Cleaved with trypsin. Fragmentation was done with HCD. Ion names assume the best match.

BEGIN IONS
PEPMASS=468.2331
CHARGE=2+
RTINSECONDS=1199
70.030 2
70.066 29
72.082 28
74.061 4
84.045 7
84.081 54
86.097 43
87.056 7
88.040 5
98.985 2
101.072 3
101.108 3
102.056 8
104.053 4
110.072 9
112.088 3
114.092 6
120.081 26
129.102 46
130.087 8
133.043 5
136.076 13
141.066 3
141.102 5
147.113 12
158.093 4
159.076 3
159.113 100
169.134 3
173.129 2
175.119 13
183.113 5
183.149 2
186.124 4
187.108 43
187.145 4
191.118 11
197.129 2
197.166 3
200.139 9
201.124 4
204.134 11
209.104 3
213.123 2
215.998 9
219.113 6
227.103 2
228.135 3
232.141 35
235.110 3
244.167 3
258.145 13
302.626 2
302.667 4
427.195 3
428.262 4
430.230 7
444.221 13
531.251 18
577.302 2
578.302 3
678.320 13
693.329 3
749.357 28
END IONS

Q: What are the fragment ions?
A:
70.07	P immonium
72.08	V immonium
88.04	D immonium
112.09	R-NH3 immonium
120.08	F immonium
158.09	y1-NH3
159.11	a2
175.12	y1
187.11	b2
191.12	internal-AF-CO
219.11	internal-AF
232.14	y2
235.11	internal-FS
258.15	b3
427.20	y4-NH3
444.22	y4
531.25	y5
678.32	y6
749.36	y7

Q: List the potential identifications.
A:
1. SVAFSPDGR (0.99)

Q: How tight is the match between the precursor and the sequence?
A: The expected m/z is 468.2327, making the error +0.9 ppm.

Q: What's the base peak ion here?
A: m/z 159.113: a2, the first 2 residues (SV), charge 1+, minus CO.